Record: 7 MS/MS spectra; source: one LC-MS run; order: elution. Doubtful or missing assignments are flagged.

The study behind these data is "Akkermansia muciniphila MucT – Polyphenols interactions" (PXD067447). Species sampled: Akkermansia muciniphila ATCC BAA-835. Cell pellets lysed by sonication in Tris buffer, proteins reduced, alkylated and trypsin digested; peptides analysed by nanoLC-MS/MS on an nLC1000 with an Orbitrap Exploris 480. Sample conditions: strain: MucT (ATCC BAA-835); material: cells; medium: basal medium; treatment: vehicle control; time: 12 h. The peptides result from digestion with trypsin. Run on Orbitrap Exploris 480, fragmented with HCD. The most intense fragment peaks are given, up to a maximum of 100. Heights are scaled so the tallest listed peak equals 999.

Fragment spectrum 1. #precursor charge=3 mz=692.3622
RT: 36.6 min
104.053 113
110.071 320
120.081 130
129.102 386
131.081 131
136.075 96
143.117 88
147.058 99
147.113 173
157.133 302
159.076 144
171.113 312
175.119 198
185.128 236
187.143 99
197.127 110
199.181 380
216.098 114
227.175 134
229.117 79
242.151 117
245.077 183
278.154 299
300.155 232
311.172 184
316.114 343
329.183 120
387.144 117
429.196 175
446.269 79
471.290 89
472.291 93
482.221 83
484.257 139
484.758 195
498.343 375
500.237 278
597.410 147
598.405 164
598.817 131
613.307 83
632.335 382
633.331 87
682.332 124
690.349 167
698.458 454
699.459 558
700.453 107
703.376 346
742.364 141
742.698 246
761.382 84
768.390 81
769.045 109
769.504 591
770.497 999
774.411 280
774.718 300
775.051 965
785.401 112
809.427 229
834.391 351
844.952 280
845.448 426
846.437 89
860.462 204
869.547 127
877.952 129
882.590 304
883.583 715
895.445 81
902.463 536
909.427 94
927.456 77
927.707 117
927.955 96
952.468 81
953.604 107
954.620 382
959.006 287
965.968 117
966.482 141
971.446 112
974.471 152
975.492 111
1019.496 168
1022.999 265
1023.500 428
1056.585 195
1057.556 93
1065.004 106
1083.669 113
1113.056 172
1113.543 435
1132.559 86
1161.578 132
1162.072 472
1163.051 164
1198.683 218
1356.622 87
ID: SALDAFRVPVC(pam)AAAGELSAR 0.90
Modifications: propionamide on C11
Mass error: +0.9 ppm
Matched intensity: 19%
Bond coverage: 12 of 19
Precursor neutral mass: 2074.065 Da
Residues the ladder does not order: S1-A2, F6-V8, P9-V10, G15-E16, L17-A19
Matched peaks:
- y17^2, 902.463
- y9, 845.448
- y6, 632.335
- y7, 703.376
- y18^2, 959.006
- y16^2, 844.952
- y8, 774.411
- y15^2, 809.427
- b8, 860.462
- y1, 175.119
- b10, 1056.585
- y10, 1019.496
- b2, 159.076
- b15-17^2, 742.364
- a2, 131.081
- imm. F, 120.081
- y4, 446.269

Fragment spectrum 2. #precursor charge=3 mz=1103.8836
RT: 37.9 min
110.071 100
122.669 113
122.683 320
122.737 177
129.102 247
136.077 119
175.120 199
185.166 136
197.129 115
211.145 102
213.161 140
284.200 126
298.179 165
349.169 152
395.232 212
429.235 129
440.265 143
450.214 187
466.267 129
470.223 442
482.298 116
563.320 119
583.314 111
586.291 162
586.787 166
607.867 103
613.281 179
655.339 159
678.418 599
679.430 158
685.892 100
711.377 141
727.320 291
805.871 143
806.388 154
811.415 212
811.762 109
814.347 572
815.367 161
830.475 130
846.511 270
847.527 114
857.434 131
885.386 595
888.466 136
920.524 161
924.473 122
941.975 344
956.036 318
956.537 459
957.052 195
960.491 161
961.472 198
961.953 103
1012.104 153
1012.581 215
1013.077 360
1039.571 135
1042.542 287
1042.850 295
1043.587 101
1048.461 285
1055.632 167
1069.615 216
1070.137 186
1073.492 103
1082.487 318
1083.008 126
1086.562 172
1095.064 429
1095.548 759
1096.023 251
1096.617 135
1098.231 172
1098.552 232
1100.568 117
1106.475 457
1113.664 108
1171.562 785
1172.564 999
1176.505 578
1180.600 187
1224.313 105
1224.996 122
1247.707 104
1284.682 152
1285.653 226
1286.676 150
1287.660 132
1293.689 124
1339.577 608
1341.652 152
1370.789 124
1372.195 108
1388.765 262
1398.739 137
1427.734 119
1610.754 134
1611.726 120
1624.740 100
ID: IVAPTPVPAPVATSSPLSGDIYAGYASNYTC(pam)R 0.90
Modifications: propionamide on C31
Mass error: -2.9 ppm
Matched intensity: 31%
Bond coverage: 17 of 31
Precursor neutral mass: 3308.629 Da
Residues the ladder does not order: I1-V2, P4-T5, P6-V7, P8-A9, P10-A12, T13-S15, P16-I21, A23-G24
Matched peaks:
- y11, 1339.577
- b7, 678.418
- y7, 885.386
- y10, 1176.505
- y6, 814.347
- internal PLSGD, 470.223
- y5, 727.320
- y8, 1048.461
- b9, 846.511
- b15, 1388.765
- internal PTPV, 395.232
- y1, 175.120
- y3, 450.214
- y4, 613.281
- p-17^3, 1098.231
- internal TPV, 298.179
- y2, 349.169
- b2, 213.161
- a2, 185.166
- b3, 284.200
- b15-18, 1370.789
- imm. Y, 136.077
- internal PTPVPA, 563.320
- b5, 482.298
- internal PLSGDI, 583.314
- b12, 1113.664

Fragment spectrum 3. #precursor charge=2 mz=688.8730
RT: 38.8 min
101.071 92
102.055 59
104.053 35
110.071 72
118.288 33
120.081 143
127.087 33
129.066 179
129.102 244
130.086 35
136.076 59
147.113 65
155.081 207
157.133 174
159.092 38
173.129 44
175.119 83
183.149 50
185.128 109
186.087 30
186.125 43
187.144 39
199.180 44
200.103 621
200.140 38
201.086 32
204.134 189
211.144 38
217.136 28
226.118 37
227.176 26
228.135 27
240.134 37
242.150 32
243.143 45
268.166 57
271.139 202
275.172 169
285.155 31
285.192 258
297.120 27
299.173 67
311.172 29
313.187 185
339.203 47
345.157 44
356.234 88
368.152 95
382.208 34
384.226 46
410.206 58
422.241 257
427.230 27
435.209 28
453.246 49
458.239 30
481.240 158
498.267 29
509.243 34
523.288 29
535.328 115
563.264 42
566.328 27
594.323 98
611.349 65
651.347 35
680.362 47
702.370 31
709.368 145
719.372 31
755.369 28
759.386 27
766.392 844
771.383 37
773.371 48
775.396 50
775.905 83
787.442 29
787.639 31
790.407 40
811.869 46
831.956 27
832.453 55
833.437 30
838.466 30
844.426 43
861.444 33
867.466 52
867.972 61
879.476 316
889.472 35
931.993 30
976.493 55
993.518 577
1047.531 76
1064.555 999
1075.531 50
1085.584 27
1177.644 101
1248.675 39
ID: GAAIANLGC(pam)LFAGK 0.75
Precursor neutral mass: 1375.731 Da
Matched peaks:
- y10, 1064.555
- y7, 766.392
- b3, 200.103
- y9, 993.518
- y8, 879.476
- a4, 285.192
- y4, 422.241
- y1-18, 129.102
- y2, 204.134
- b4, 313.187
- b2, 129.066
- internal AI-28, 157.133
- y3, 275.172
- b6-17, 481.240
- y6, 709.368
- imm. F, 120.081
- y5, 535.328
- internal AI, 185.128
- y11, 1177.644
- b7-17, 594.323
- a2, 101.071
- y10-17, 1047.531
- internal IAN, 299.173
- y1, 147.113
- b7, 611.349
- y9-17, 976.493
- p-17^2, 680.362
- b5, 384.226
- internal LGC(pam), 345.157
- y2-18, 186.125
- y12, 1248.675
- internal NL-28, 200.140
- y1-17, 130.086
- b8-17, 651.347
- internal NLG, 285.155
- internal AN, 186.087
- b6, 498.267
- internal C(pam)LF, 435.209
- internal NL, 228.135

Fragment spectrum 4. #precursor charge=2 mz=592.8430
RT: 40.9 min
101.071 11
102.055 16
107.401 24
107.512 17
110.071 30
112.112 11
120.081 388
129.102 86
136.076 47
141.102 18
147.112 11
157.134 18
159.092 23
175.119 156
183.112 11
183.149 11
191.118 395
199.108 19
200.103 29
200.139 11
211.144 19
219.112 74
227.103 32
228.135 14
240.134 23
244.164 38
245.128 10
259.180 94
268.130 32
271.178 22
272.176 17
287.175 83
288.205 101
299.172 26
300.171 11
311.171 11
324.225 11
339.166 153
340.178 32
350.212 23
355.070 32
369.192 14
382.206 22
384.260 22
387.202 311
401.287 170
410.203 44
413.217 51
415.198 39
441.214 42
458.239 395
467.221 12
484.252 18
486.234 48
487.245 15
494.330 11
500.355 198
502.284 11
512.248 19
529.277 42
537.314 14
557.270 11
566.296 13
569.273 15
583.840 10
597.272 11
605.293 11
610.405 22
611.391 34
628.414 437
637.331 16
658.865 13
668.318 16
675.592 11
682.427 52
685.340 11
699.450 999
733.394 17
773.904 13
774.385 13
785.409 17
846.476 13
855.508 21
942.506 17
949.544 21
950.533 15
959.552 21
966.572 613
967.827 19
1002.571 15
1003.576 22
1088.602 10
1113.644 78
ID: AFN(-nh3)GLAQVILR 0.70
Precursor neutral mass: 1183.671 Da
Matched peaks:
- y6, 699.450
- y9, 966.572
- y5, 628.414
- a2, 191.118
- a5, 458.239
- imm. F, 120.081
- y4, 500.355
- y3, 401.287
- y1, 175.119
- internal N(-nh3)GLA, 339.166
- y2, 288.205
- y10, 1113.644
- b2, 219.112
- y6-17, 682.427
- b5, 486.234
- a6, 529.277
- internal FN(-nh3)GL, 415.198
- y5-17, 611.391
- internal N(-nh3)GL, 268.130
- internal AQ, 200.103
- internal AQV, 299.172
- y3-17, 384.260
- y2-17, 271.178
- y9-17, 949.544
- internal QV, 228.135
- b6, 557.270
- imm. Q, 101.071
- internal QV-28, 200.139
- p-18^2, 583.840

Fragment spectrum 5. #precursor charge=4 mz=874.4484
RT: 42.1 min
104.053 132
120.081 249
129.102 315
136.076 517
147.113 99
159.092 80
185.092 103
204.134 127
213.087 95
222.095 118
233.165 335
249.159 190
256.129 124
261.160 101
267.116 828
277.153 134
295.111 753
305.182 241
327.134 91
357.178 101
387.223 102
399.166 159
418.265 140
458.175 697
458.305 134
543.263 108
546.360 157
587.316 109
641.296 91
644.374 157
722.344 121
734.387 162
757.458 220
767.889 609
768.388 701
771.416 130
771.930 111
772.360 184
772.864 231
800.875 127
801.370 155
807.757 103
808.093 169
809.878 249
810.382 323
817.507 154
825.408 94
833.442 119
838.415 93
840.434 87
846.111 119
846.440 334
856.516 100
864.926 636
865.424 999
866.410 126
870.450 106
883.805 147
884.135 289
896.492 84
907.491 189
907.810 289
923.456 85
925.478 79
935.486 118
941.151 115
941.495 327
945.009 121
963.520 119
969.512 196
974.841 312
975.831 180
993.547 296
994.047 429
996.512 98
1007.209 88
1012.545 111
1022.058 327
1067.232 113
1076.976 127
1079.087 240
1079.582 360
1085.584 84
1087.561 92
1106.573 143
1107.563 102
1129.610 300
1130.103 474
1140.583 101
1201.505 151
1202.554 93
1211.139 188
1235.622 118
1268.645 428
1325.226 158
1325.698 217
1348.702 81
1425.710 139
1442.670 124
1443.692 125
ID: MYYITTAIDYTNGPPHIGHAYEKVLADVLAR isolated at M+2 0.98
Modifications: none
Matched intensity: 43%
Bond coverage: 19 of 30
Precursor neutral mass: 3493.764 Da (M+2 peak)
Residues the ladder does not order: M1-Y2, H16-I17, G18-K23, A26-D27, V28-R31
Matched peaks:
- a2, 267.116
- b2, 295.111
- b3, 458.175
- imm. Y, 136.076
- y21^2 iso1, 1130.103
- y18^2 iso1, 994.047
- y23^2, 1268.645
- y20^2 iso1, 1079.582
- y23^3 iso1, 846.440
- y19^2, 1022.058
- y27^3, 974.841
- y21^2, 1129.610
- y18^2, 993.547
- y24^3 iso1, 884.135
- y20^2, 1079.087
- y7, 757.458
- y25^3, 907.491
- y22^2, 1211.139
- y22^3 iso1, 808.093
- y13-17^2, 734.387
- y6, 644.374
- y24^3, 883.805
- y4, 458.305
- imm. M, 104.053
- y14^2, 771.416
- y17^2, 945.009
- y23^3, 846.111
- y26^3, 941.151
- y28^3, 1012.545
- y22^3, 807.757
- internal ITTA, 387.223
- y8, 856.516
- y16^2, 896.492

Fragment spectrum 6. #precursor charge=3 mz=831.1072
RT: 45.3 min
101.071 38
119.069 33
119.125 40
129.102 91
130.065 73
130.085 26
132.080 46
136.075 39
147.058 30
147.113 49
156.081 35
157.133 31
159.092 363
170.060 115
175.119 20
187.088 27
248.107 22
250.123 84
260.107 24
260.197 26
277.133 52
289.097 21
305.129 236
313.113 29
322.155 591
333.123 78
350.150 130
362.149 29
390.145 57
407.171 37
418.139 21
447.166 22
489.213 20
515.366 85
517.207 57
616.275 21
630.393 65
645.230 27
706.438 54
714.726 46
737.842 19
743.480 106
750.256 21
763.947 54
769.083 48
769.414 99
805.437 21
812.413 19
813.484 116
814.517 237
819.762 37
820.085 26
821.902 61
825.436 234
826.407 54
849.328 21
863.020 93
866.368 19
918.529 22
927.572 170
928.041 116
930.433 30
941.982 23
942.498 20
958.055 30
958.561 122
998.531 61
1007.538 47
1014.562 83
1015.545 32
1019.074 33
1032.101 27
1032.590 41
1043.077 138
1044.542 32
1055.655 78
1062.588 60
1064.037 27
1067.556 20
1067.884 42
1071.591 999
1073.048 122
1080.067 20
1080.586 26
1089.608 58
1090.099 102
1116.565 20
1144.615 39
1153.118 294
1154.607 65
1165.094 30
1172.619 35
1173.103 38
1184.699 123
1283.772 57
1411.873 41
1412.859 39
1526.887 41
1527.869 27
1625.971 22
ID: WYGGC(pam)EVVDKVEQLAIDRVLK 0.75
Precursor neutral mass: 2490.300 Da
Matched peaks:
- y19^2, 1071.591
- a2, 322.155
- imm. W, 159.092
- y20^2, 1153.118
- y7, 814.517
- p-17^3, 825.436
- y18^2, 1043.077
- b2, 350.150
- y10, 1184.699
- y14^2, 813.484
- y6, 743.480
- y20^3 iso1, 769.414
- y15^2, 863.020
- y1-18, 129.102
- y4, 515.366
- y17^2, 1014.562
- y9, 1055.655
- y5, 630.393
- y19-18^2, 1062.588
- y11, 1283.772
- y13^2, 763.947
- y12^2, 706.438
- y1, 147.113
- y20^3, 769.083
- y19^3, 714.726
- y13, 1526.887
- y12, 1411.873
- y20-17^2, 1144.615
- imm. Y, 136.075
- b20^2, 1173.103
- imm. Q, 101.071
- b3, 407.171
- y1-17, 130.085
- y2, 260.197
- y16-18^2, 918.529
- y14, 1625.971
- internal GGC(pam)E, 418.139
- internal GGC(pam), 289.097
- b19^2, 1116.565

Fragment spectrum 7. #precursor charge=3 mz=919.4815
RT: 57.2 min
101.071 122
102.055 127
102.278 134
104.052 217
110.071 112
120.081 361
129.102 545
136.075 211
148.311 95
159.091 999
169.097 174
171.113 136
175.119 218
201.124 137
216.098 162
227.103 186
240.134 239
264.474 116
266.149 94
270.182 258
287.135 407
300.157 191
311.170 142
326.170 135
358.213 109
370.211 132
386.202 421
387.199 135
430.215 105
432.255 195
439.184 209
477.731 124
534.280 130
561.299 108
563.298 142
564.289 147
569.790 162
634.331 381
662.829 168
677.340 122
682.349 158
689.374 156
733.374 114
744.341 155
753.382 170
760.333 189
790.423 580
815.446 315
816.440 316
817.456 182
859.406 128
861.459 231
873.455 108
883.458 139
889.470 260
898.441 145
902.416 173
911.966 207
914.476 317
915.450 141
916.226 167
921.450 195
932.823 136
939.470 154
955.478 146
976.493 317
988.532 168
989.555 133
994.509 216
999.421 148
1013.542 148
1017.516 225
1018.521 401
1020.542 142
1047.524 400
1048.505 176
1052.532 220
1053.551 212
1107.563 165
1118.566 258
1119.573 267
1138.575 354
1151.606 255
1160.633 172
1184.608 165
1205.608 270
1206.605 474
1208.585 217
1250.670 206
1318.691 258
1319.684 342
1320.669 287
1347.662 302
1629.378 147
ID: QSAVPEVNELAWILSTVCPMGLLER isolated at M+1 0.85; alternatively SQAVPEVNELAWILSTVCPMGLLER isolated at M+1 0.05
Two adjacent residues could be the other way round.
Modifications: none
Matched intensity: 29%
Bond coverage: 10 of 24
Precursor neutral mass: 2755.423 Da (M+1 peak)
Residues the ladder does not order: Q1-S2, P5-A11, W12-I13, V17-C18, P19-E24
Matched peaks, taking the likeliest candidate:
- imm. W, 159.091
- y11 iso1, 1206.605
- b4, 386.202
- b3, 287.135
- y9 iso1, 1018.521
- b11, 1138.575
- y12 iso1, 1319.684
- y7, 815.446
- y11, 1205.608
- y10 iso1, 1119.573
- y12, 1318.691
- y10, 1118.566
- y9, 1017.516
- y1, 175.119
- imm. M, 104.052
- b2, 216.098
- internal VPE, 326.170
- imm. E, 102.055
- a1, 101.071